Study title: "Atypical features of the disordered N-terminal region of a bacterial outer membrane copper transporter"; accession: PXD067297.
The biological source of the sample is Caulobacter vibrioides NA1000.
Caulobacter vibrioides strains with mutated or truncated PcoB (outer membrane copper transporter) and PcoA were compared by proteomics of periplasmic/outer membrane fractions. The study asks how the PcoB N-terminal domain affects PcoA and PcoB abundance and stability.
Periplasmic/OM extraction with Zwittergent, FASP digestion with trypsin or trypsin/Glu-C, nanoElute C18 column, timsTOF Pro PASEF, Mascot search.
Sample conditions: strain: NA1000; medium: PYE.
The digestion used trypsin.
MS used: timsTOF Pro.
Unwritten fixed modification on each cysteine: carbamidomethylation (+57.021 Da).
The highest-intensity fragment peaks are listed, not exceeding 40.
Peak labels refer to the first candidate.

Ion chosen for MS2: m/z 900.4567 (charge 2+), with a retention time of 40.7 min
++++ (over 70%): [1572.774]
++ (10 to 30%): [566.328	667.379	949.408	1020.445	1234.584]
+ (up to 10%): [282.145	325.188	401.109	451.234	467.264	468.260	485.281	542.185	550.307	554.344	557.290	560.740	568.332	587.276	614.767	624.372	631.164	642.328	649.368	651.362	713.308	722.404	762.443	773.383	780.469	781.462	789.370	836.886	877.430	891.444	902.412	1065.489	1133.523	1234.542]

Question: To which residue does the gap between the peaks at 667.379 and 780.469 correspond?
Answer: Observed difference: 113.090. Matching residue: leucine or isoleucine (L/I). Residue mass: 113.084.

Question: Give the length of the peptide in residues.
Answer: 17 residues.

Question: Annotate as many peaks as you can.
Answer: 325.188 b3, 467.264 b5, 566.328 b6, 642.328 y6-H2O, 649.368 b7-H2O, 667.379 b7, 762.443 b8-H2O, 780.469 b8, 789.370 y7, 891.444 precursor-H2O^2, 949.408 y8, 1020.445 y9, 1133.523 y10, 1234.584 y11, 1572.774 y15

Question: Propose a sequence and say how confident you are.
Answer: NLPAAVTLACEDEALGR - very high, 99%

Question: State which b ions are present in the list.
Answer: b3, b5, b6, b7 and b8.